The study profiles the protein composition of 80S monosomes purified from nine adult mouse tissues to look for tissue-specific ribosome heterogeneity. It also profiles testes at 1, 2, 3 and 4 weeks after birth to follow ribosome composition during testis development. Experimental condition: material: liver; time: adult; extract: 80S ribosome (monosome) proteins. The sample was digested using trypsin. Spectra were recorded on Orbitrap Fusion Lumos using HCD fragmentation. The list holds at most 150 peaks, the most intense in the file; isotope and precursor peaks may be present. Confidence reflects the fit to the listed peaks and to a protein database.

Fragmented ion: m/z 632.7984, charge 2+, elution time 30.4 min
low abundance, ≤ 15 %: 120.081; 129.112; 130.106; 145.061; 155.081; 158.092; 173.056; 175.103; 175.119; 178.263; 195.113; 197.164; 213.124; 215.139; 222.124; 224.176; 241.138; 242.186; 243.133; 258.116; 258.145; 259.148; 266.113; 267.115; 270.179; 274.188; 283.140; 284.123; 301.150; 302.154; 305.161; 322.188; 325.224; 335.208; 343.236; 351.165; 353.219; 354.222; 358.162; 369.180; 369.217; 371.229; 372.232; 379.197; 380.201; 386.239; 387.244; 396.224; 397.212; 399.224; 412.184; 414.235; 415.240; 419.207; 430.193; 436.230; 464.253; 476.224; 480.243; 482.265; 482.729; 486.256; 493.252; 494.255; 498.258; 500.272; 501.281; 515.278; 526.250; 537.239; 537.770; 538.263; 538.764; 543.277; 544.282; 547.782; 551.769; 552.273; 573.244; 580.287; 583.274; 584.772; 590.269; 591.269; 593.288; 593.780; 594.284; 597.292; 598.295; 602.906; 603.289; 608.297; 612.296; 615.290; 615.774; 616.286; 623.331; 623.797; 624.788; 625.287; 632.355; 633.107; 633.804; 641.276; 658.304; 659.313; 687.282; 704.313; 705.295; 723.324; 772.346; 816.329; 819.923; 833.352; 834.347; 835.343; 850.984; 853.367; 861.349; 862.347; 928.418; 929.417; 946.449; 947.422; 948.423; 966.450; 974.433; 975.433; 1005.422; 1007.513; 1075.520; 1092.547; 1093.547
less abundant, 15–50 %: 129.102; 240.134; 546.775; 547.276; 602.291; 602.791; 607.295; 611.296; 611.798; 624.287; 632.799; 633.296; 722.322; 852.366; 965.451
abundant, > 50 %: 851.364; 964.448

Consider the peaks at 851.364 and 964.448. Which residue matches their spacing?
The observed gap, 113.084, agrees with the residue mass of leucine or isoleucine (L/I), 113.084.

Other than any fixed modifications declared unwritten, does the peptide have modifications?
Yes, namely carbamylation on the N-terminus.

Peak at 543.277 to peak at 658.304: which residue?
The two peaks differ by 115.027; this matches aspartate (D), residue mass 115.027.

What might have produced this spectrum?
[Carbamyl]-EKIEDNGNFR - fairly high

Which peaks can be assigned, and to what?
175.119 → y1 +R
322.188 → y2 +F
436.230 → y3 +N
493.252 → y4 +G
607.295 → y5 +N
722.322 → y6 +D
851.364 → y7 +E
964.448 → y8 +I
482.729 → y8(2+)
1092.547 → y9 +K
546.775 → y9(2+)
173.056 → b1 +[Carbamyl]-E
301.150 → b2 +K
414.235 → b3 +I
543.277 → b4 +E
658.304 → b5 +D
772.346 → b6 +N
158.092 → y1-17
305.161 → y2-17
419.207 → y3-17
476.224 → y4-17
590.269 → y5-17
704.313 → y6-18
705.295 → y6-17
833.352 → y7-18
947.422 → y8-17
1075.520 → y9-17
537.770 → y9-18(2+)
538.263 → y9-17(2+)
283.140 → b2-18
284.123 → b2-17
396.224 → b3-18
397.212 → b3-17
526.250 → b4-17
641.276 → b5-17
145.061 → a1
386.239 → a3
623.797 → precursor-18(2+)
624.287 → precursor-17(2+)
632.799 → precursor(2+)
215.139 → IE-28 internal
242.186 → KI internal
243.133 → IE internal
353.219 → KIE-18 internal
358.162 → IED internal
371.229 → KIE internal
486.256 → KIED internal
120.081 → imm. F
129.112 → imm. R
302.154 → b2 13C
354.222 → KIE-18 internal 13C
372.232 → KIE internal 13C
387.244 → a3 13C
415.240 → b3 13C
494.255 → y4 13C
538.764 → y9-17(2+) 13C
544.282 → b4 13C
547.276 → y9(2+) 13C
547.782 → y9(2+) 13C2
591.269 → y5-17 13C
608.297 → y5 13C
624.788 → precursor-17(2+) 13C
625.287 → precursor-17(2+) 13C2
633.296 → precursor(2+) 13C
659.313 → b5 13C
723.324 → y6 13C
852.366 → y7 13C
853.367 → y7 13C2
948.423 → y8-17 13C
965.451 → y8 13C
966.450 → y8 13C2
1093.547 → y9 13C

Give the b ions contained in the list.
b1, b2, b3, b4, b5 and b6.

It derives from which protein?
Major urinary protein 11 (Mup11, P04938), residues 49 to 58; it is shared, with other genes numbering 12.